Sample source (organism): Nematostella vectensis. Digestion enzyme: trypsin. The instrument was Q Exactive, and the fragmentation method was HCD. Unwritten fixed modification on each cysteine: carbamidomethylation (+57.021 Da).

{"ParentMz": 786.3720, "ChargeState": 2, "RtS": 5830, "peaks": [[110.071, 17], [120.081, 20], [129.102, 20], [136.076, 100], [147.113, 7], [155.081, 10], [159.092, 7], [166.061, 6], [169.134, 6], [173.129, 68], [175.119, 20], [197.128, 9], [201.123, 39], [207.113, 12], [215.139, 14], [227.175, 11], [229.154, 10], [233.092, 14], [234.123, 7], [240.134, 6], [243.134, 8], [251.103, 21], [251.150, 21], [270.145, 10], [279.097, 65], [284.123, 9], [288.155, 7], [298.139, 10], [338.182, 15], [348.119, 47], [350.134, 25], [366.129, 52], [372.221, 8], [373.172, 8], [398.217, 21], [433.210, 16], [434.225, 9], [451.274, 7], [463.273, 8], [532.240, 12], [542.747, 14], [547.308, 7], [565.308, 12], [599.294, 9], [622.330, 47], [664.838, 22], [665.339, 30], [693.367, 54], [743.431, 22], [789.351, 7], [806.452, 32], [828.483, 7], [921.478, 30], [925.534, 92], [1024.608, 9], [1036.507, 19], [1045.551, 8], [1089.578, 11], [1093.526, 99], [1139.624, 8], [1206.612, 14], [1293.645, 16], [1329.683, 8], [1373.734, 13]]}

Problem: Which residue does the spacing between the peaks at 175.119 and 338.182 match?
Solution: The gap comes to 163.063. The residue that fits is tyrosine (Y), residue mass 163.063.

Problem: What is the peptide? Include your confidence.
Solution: YDSLGDDLAGNLYR, 0.99

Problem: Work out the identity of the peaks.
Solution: 175.12: y1, 338.18: y2, 565.31: y4, 622.33: y5, 693.37: y6, 806.45: y7, 921.48: y8, 1036.51: y9, 1093.53: y10, 1206.61: y11, 1293.65: y12, 279.10: b2, 366.13: b3, 348.12: b3-H2O, 251.10: a2, 173.13: internal SL-CO, 201.12: internal SL, 373.17: internal DSLG, 136.08: imm Y

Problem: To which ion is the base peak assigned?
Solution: m/z 136.076 is due to imm Y, that is, the immonium ion of tyrosine.

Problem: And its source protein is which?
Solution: Arginine kinase 1 (NEMVEDRAFT_v1g79604, A7RER2), residues 180 to 193.

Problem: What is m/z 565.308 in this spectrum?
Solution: What appears at m/z 565.308 is y4, namely the last 4 residues (NLYR), charge 1+.

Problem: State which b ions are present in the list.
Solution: b2 and b3.